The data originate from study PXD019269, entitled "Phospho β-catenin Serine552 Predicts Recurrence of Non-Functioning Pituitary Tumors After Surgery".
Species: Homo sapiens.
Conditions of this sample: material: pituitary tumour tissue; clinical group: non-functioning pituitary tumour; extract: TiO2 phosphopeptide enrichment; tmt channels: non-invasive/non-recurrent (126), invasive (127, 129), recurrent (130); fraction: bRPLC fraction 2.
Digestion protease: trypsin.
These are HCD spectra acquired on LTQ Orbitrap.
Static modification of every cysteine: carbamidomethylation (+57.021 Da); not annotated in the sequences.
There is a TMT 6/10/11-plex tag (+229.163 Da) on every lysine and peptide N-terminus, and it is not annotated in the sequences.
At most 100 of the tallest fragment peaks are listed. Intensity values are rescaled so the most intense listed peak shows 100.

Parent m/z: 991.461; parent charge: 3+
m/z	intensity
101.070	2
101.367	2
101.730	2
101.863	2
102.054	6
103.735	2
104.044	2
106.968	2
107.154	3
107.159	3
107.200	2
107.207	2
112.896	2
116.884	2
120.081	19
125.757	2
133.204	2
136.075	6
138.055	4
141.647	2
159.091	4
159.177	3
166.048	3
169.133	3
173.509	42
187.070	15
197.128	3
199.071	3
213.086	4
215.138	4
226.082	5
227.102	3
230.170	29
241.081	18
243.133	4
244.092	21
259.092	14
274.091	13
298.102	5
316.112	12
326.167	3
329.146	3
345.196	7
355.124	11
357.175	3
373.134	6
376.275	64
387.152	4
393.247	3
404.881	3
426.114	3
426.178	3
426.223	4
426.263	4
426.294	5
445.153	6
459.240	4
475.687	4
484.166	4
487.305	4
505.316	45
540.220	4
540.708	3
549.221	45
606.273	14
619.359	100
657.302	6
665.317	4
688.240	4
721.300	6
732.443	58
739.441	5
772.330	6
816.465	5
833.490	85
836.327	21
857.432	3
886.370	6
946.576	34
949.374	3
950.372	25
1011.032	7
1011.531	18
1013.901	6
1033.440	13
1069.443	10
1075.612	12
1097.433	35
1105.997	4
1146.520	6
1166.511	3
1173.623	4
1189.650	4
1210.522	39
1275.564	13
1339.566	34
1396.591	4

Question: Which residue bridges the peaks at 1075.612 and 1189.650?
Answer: It works out to 114.038, which fits asparagine (N) (residue mass 114.043).

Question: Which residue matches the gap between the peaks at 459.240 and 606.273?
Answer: It works out to 147.033, which fits methionine (M) with oxidation (residue mass 147.035).

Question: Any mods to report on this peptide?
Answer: Modified: yes (oxidation on M3 and deamidation on N4).

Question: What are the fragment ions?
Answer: 376.275: y1 +K, 505.316: y2 +E, 619.359: y3 +N, 732.443: y4 +L, 833.490: y5 +T, 946.576: y6 +L, 1075.612: y7 +E, 1189.650: y8 +N, 345.196: b1 +D, 459.240: b2 +N, 606.273: b3 +M[Oxidation], 721.300: b4 +N[Deamidated], 836.327: b5 +D, 950.372: b6 +N, 1097.433: b7 +F, 1210.522: b8 +L, 1339.566: b9 +E, 1396.591: b10 +G, 487.305: y2-18, 816.465: y5-17, 657.302: b4-64, 772.330: b5-64, 886.370: b6-64, 1033.440: b7-64, 1146.520: b8-64, 1275.564: b9-64, 1069.443: a7, 187.070: internal EG, 197.128: internal LT-18, 215.138: internal LT, 226.082: internal EN-18, 241.081: internal EE-18, 243.133: internal LE, 244.092: internal EN, 259.092: internal EE, 298.102: internal EGE-18, 316.112: internal EGE, 355.124: internal EEN-18, 357.175: internal NEL, 373.134: internal EEN, 445.153: internal EGEE, 102.054: immonium E, 120.081: immonium F, 230.170: cleaved tag

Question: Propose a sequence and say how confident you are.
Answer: DNM[Oxidation]N[Deamidated]DNFLEGEEENELTLNEK
Probability: 0.99

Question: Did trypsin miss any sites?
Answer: Count: 0.

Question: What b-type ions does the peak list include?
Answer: b1, b2, b3, b4, b5, b6, b7, b8, b9 and b10.